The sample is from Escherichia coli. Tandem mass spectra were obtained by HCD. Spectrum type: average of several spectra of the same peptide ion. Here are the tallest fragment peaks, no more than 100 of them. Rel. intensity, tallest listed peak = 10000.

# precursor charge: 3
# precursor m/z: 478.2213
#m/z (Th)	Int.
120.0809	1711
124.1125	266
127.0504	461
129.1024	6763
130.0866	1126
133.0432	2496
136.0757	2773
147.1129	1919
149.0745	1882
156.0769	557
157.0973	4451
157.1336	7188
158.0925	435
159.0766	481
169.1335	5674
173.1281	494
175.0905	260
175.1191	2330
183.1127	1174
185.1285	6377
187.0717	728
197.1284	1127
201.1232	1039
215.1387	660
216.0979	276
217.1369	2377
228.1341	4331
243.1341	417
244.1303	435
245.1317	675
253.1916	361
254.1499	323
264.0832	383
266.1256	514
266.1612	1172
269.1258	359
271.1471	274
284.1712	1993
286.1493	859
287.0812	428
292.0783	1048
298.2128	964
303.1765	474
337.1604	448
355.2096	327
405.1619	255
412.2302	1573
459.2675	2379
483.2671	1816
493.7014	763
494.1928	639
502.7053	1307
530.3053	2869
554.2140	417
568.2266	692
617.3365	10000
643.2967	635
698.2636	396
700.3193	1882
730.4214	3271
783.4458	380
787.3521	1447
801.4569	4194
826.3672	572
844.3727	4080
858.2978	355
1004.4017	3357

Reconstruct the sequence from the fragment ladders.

Taking the precursor at m/z 478.2213 with its charge of 3+, we get a neutral mass of 1431.642 Da.

With water plus a proton (19.018) as the starting point, the y ladder from the C-terminus reads:
y1 147.1129: +128.0951 = K
y2 284.1712: +137.0583 = H
y3 355.2096: +71.0384 = A
y4 412.2302: +57.0206 = G
y5 483.2671: +71.0369 = A
y? 643.2967: +160.0296 = perhaps C + G (order unknown)
y? 700.3193: +57.0226 = G
y? 787.3521: +87.0328 = S
y? 844.3727: +57.0206 = G
y? 1004.4017: +160.0290 = perhaps C + G (order unknown)
From the final y ion to the full peptide (MH+): 428.25 = a gap, left open

b ladder, starting at 1.007 for a proton, read from the N-terminus:
b2 185.1285: +184.1212 = perhaps A + L/I (order unknown)
b3 298.2128: +113.0843 = L/I

Between the cleavages of b 298.2128 and y 1004.4017, by the precursor mass: 131.04 = M

The steps fix <gap 184.1212>LM<gap 160.0290>GSG<gap 160.0296>AGAHK, where a mass stands for residues that they leave open. Each L may be isoleucine.

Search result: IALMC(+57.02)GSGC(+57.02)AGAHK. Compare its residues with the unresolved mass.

IA accounts for the 184.1212 gap (calc. 184.121).
C(+57.02) accounts for the 160.0290 gap (calc. 160.031).
C(+57.02) accounts for the 160.0296 gap (calc. 160.031).
The peptide's calculated mass is 1431.642 Da.

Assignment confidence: 99%
Ion assignments:
147.1129 y1
284.1712 y2
355.2096 y3
412.2302 y4
483.2671 y5
643.2967 y6
700.3193 y7
787.3521 y8
844.3727 y9
1004.4017 y10
502.7053 y10 2+
568.2266 y11 2+
185.1285 b2
298.2128 b3
129.1024 y1-H2O
130.0866 y1-NH3
266.1612 y2-H2O
826.3672 y9-H2O
493.7014 y10-H2O 2+
494.1928 y10-NH3 2+
157.1336 a2
266.1256 GAH internal
337.1604 AGAH internal
405.1619 LMC(+57.02) internal
133.0432 imm(C(cam))